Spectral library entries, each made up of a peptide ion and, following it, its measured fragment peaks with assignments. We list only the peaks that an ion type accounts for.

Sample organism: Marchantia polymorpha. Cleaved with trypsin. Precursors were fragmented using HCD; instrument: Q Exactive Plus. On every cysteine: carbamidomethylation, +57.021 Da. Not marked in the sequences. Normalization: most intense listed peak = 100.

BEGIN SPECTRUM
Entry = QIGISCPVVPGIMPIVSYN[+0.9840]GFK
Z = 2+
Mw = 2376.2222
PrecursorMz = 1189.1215
# m/z (Th)  I  Ion
120.081  4  imm. F
129.102  4  y1-H2O
147.113  4  y1
169.133  5  int PV-CO
197.128  9  int PV
201.123  3  int IS
214.155  7  a2
242.149  9  b2
248.069  4  int SC
258.144  3  int GIS
296.195  8  int PVV
299.171  13  b3
351.201  8  y3
357.159  6  int CPV
367.233  15  int VPGI
394.245  5  b4-H2O
395.227  19  b4-NH3
412.254  10  b4
444.190  6  int SCPV
456.224  5  int CPVV
466.231  11  y4
481.276  5  b5-H2O
482.259  6  b5-NH3
499.282  5  b5
609.338  4  int PGIMPI
629.289  4  y5
631.319  3  a6
641.308  5  b6-H2O
642.290  8  b6-NH3
659.312  8  b6
716.322  15  y6
815.388  7  y7
838.407  3  b8-NH3
855.432  5  b8
936.497  9  b9-H2O
937.488  4  b9-NH3
954.505  10  b9
1025.534  20  y9
1156.566  12  y10
1180.094  7  parent-H2O^2
1326.654  3  y12
1405.698  7  y13-H2O
1423.726  100  y13
1522.789  11  y14
1718.916  26  y16
1878.930  4  y17
1965.947  4  y18
END SPECTRUM
Estimated probability: 99%

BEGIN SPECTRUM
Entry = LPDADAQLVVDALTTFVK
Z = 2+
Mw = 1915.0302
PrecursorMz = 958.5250
# m/z (Th)  I  Ion
120.080  50  imm. F
129.102  17  y1-H2O
130.086  9  y1-NH3
147.112  27  y1
183.148  31  a2
211.144  19  b2
213.086  29  int PD
246.180  21  y2
284.122  32  int PDA
300.154  9  int DAL
326.169  31  b3
369.213  14  a4
393.248  21  y3
397.205  23  b4
399.148  53  int PDAD
428.211  11  int DAQL
470.185  28  int PDADA
494.297  21  y4
512.230  45  b5
555.275  22  a6
583.269  29  b6
595.342  28  y5
598.245  28  int PDADAQ
683.337  14  a7
708.430  11  y6
711.328  61  b7
779.469  26  y7
824.410  29  b8
894.485  57  y8
901.976  32  y17^2
923.482  25  b9
949.508  12  parent-H2O^2
950.010  28  parent-NH3^2
993.556  97  y9
1022.545  12  b10
1092.624  100  y10
1137.566  11  b11
1205.709  74  y11
1208.609  10  b12
1316.736  11  y12-NH3
1333.766  36  y12
1404.806  29  y13
1705.881  19  y16
END SPECTRUM
Estimated probability: 99%